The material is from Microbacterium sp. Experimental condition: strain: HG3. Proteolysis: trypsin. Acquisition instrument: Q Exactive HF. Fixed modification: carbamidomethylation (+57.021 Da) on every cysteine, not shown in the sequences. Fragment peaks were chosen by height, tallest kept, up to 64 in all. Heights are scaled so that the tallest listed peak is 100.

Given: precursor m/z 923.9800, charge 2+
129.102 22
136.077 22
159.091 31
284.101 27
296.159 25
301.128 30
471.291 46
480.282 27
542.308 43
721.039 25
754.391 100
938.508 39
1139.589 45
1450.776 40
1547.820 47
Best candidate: WNPPTLAELAPDAGAPAR (60%)
Fragment assignments:
* 159.091 = imm W
* 284.101 = b2-NH3
* 296.159 = internal-PPT
* 301.128 = b2
* 480.282 = internal-PPTLA
* 542.308 = y6
* 754.391 = y8
* 938.508 = y10